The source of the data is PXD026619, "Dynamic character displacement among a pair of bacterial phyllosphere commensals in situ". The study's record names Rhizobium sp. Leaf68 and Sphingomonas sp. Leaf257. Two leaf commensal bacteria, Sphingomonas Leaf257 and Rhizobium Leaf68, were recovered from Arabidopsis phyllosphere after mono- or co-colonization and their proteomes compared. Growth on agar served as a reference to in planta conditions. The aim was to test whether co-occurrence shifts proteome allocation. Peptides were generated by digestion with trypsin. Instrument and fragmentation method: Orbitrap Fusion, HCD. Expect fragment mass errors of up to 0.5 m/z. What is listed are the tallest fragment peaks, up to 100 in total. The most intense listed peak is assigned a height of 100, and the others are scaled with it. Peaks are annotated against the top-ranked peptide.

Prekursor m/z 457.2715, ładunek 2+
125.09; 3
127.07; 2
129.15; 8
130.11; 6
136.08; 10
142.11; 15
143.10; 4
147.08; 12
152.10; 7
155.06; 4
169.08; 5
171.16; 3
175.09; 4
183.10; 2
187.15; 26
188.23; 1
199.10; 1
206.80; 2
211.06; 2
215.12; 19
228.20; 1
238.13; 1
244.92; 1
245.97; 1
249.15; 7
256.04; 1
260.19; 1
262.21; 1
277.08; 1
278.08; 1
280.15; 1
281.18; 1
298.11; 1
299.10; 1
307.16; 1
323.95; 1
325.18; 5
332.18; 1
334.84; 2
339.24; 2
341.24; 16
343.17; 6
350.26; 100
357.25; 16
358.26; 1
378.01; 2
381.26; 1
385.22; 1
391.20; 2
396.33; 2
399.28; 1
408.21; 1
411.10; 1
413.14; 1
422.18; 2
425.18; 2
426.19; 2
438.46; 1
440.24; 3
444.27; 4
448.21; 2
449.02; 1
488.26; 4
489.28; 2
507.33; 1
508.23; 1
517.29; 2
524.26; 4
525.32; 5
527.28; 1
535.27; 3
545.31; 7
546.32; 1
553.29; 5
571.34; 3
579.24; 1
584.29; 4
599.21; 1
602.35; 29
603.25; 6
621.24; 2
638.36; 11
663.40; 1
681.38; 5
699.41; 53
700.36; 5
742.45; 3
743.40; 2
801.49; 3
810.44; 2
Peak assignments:
147.08: y1 +K
357.25: y3 +PL
444.27: y4 +S
545.31: y5 +T
602.35: y6 +G
699.41: y7 +P
350.26: y7^2+
215.12: b2 +LT
129.15: y1-H2O
584.29: y6-H2O
681.38: y7-H2O
187.15: a2
341.24: a4 or y7-H2O^2+
358.26: y3 M+1
546.32: y5 M+1
603.25: y6 M+1
700.36: y7 M+1
Ranked matches:
1. LTPGTSPLK (0.99)
Elemental formula: C41H72N10O13
Error: +0.5 ppm
Precursor neutral mass: 912.528 Da